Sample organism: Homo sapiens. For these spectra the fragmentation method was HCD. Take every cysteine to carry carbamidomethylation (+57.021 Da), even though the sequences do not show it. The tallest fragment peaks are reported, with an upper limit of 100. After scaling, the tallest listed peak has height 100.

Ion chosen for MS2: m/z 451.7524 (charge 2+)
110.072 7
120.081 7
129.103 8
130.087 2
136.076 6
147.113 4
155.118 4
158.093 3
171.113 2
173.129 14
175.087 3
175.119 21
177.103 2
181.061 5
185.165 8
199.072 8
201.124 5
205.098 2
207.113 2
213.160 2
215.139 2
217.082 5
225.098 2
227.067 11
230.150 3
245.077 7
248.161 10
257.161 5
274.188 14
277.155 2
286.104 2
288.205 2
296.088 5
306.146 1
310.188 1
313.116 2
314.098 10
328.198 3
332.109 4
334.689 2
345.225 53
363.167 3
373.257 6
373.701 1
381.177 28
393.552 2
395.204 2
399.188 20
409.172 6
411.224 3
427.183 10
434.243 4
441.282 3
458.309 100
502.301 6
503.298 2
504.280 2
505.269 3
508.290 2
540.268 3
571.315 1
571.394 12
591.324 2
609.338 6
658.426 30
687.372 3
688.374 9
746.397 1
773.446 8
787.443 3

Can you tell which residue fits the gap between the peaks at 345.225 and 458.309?
The gap equals 113.084 and corresponds to leucine or isoleucine (L/I), which has a residue mass of 113.084.

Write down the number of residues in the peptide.
It has 8 residues.

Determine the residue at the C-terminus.
Arginine, symbol R.

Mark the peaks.
y1 = 175.119; y2 = 274.188; y3 = 345.225; y4 = 458.309; y5 = 571.394; y6 = 658.426; y7 = 773.446; b2 = 245.077; b3 = 332.109; y1-NH3 = 158.093; y2-NH3 = 257.161; y3-NH3 = 328.198; y4-NH3 = 441.282; b2-H2O = 227.067; b3-H2O = 314.098; b4-H2O = 427.183; b5-H2O = 540.268; a2 = 217.082; internal AV = 171.113; internal SI-CO = 173.129; internal SI = 201.124

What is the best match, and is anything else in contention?
1. EDSILAVR (confidence 0.99)

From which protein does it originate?
Interferon alpha-10 (IFNA10, P01566), residues 137 to 144 (not unique: other genes encoding it, 6).